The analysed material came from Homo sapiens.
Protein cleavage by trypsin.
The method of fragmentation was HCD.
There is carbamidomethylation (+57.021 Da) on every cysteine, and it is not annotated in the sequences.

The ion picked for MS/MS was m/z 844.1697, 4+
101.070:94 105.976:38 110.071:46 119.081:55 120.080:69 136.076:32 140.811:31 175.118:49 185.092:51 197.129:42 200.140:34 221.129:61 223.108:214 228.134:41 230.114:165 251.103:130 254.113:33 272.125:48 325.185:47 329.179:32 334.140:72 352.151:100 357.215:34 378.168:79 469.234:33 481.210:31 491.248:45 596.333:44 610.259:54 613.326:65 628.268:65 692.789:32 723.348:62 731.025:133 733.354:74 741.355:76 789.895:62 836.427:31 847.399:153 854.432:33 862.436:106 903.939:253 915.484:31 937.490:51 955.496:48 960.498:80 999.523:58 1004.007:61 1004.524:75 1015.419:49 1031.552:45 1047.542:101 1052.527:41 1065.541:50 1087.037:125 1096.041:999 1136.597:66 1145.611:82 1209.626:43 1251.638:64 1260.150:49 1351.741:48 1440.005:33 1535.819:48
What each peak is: 175.118 y1, 862.436 y9, 733.354 y14^2, 789.895 y15^2, 847.399 y16^2, 903.939 y17^2, 960.498 y18^2, 1004.007 y19^2, 1096.041 y21^2, 731.025 y21^3, 1209.626 y23^2, 1260.150 y24^2, 251.103 b2, 352.151 b3, 628.268 b5, 741.355 b6, 854.432 b7, 955.496 b8, 491.248 y10-18^2, 1087.037 y21-18^2, 1136.597 y22-18^2, 1251.638 y24-17^2, 334.140 b3-18, 481.210 b4-18, 610.259 b5-18, 723.348 b6-18, 836.427 b7-18, 937.490 b8-18, 1065.541 b9-18, 223.108 a2, 185.092 int. PS, 197.129 int. VP, 200.140 int. QV-28, 228.134 int. QV, 230.114 int. TQ, 254.113 int. PSS-18, 272.125 int. PSS, 378.168 int. TFE, 613.326 int. PSSILD, 101.070 imm(Q), 110.071 imm(H), 120.080 imm(F), 136.076 imm(Y)
Sequences that fit:
- SYTFELLTQVPSSILDLVDDHHGSTGGQTVR at M+1 0.85
- none of these 0.15
Elemental formula: C147H230N40O51 | Monoisotopic mass: 3371.6634 Da | Cleavages seen: 15 of 30 | Protein: Platelet-derived growth factor receptor alpha (PDGFRA, P16234) | Observed mass: 3372.650 Da (M+1 peak) | Order not shown by the fragments: S1-Y2, F4-E5, Q9-V10, P11-S12, V18-H22, G23-V30